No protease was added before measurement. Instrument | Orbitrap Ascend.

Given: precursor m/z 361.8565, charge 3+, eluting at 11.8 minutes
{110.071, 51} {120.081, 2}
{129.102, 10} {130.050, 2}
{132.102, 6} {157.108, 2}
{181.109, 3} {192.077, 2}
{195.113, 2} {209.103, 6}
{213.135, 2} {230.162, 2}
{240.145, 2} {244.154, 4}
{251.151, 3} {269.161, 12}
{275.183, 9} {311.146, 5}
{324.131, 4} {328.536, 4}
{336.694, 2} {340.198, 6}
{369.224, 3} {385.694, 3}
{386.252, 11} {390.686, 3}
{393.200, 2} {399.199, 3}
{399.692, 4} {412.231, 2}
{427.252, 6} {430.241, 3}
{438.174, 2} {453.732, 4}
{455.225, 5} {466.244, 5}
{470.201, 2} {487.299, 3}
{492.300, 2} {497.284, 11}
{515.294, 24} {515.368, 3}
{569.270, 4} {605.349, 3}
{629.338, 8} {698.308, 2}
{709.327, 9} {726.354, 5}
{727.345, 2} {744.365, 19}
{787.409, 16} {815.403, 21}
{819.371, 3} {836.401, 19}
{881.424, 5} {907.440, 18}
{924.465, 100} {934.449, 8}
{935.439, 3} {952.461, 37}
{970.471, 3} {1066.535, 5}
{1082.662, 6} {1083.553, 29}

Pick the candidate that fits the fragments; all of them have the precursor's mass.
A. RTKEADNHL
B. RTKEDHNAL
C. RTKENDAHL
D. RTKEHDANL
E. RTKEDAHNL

Best fit: C
b and y ions matched in the spectrum: 8 for A, 7 for B, 12 for C, 6 for D and 6 for E.

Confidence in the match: 99%
Explained peaks: 924.465 -> a8, 110.071 -> Imm-H, 952.461 -> b8, 1083.553 -> p, 515.294 -> b4, 815.403 -> b7, 744.365 -> b6, 787.409 -> a7, 269.161 -> y2, 497.284 -> b4-18, 386.252 -> b3, 934.449 -> b8-18, 629.338 -> b5, 209.103 -> int. AH, 132.102 -> y1, 340.198 -> y3, 455.225 -> y4, 726.354 -> b6-18, 569.270 -> y5, 399.692 -> b7-17^2+, 324.131 -> int. DAH, 369.224 -> b3-17, 399.199 -> b7-18^2+, 935.439 -> b8-17, 487.299 -> a4, 181.109 -> int. AH-28, 251.151 -> y2-18, 438.174 -> int. NDAH, 727.345 -> b6-17, 698.308 -> y6, 240.145 -> b2-18, 230.162 -> a2